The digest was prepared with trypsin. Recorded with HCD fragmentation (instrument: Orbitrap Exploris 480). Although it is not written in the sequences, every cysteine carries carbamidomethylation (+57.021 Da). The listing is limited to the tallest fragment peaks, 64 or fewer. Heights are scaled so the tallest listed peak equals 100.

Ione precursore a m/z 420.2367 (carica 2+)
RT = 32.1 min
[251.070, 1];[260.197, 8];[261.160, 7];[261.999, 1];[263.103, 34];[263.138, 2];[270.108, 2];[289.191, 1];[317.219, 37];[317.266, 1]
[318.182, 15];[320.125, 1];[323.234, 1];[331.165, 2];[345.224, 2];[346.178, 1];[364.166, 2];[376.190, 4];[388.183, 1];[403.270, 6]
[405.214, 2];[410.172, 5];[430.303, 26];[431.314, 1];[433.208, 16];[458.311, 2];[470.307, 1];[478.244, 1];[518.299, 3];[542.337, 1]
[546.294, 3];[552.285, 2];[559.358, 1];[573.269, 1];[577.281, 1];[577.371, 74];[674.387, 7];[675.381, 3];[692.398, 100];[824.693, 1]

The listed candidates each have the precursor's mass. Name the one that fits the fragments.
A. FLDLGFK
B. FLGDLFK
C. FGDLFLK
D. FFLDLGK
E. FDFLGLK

E, peptide FDFLGLK.

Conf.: confident
Fragment annotation: {"y2": 260.20, "int FL": 261.16, "b2": 263.10, "y5++": 289.19, "y3": 317.22, "int FLG": 318.18, "int DFL": 376.19, "b3": 410.17, "y4": 430.30, "int DFLG": 433.21, "y5": 577.37, "y6-H2O": 674.39, "y6": 692.40}